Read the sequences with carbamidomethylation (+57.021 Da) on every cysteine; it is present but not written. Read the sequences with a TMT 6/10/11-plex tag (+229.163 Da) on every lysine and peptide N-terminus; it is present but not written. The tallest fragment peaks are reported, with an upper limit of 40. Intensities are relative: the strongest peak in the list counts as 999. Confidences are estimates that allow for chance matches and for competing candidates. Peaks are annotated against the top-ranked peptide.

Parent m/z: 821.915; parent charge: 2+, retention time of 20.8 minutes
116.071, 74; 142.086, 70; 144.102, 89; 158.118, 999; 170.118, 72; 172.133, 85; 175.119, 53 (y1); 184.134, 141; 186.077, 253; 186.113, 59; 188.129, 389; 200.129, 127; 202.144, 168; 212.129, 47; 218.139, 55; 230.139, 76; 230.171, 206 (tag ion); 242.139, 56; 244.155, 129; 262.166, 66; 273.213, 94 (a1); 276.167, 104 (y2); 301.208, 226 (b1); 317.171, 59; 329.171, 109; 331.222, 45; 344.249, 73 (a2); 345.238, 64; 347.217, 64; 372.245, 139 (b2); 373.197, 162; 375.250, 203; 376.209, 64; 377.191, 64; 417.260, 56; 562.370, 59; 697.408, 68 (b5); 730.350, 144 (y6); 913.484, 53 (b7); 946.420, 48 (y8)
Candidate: AAPLDTDHTSETR [secure, 99%]
Mods: only the fixed ones; Formula: C65[13C]4H112N19[15N]O26; Calculated mass: 1641.8161 Da; Share of listed intensity explained: 24%; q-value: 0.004; Protein: Cardiomyopathy-associated protein 5 (Cmya5, E9QLJ0); Location: 1807-1819; Species: Mus musculus; Measured neutral mass: 1641.815 Da

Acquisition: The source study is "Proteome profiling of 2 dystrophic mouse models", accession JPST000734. Source species: Mus musculus. Experimental condition: strain: C57BL/6 background; material: tibialis anterior muscle; health: mixed: healthy and Duchenne muscular dystrophy models; time: 16 weeks of age; multiplexed genotypes: wild type, mdx, mdx52 (3 mice each); fraction: IEF fraction 43. Cleavage enzyme: trypsin. Spectra were recorded on Q Exactive using HCD fragmentation.